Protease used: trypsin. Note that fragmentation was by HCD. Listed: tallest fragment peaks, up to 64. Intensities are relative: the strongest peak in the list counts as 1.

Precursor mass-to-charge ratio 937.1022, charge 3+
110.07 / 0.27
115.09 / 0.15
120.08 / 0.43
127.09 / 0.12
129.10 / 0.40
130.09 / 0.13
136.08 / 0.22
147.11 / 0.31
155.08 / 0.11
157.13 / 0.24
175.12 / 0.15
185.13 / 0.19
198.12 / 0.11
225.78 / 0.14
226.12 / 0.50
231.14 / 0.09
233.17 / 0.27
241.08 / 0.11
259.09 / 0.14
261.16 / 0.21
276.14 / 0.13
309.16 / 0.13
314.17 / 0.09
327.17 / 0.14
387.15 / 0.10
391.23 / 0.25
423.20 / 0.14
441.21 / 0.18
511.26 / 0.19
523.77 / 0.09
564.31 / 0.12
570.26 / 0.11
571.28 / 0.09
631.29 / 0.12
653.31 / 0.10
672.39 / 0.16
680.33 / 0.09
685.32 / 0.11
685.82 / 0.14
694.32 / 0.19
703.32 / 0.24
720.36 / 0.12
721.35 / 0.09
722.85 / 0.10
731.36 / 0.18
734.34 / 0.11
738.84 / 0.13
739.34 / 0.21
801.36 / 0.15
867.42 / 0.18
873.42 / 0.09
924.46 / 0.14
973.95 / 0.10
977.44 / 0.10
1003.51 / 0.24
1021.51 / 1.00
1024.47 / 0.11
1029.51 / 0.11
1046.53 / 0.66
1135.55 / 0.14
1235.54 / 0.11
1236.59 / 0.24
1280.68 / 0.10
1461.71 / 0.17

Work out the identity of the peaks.
147.11 y1
391.23 y3
720.36 y6
867.42 y7
924.46 y8
1021.51 y9
511.26 y9++
1135.55 y10
1236.59 y11
1461.71 y13
731.36 y13++
185.13 b2
314.17 b3
571.28 b5
734.34 b6
129.10 y1-H2O
130.09 y1-NH3
1003.51 y9-H2O
722.85 y13-NH3++
157.13 a2
127.09 internal PG-CO
155.08 internal PG
198.12 internal PQ-CO
226.12 internal PQ
241.08 internal EE-H2O
259.09 internal EE
309.16 internal PQT-H2O
327.17 internal PQT
387.15 internal EEQ
441.21 internal PQTN
631.29 internal PGFNNT
120.08 immonium F
136.08 immonium Y

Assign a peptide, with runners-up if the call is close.
ALEEQYGGEEELPQTNPGFNNTPFK (0.99)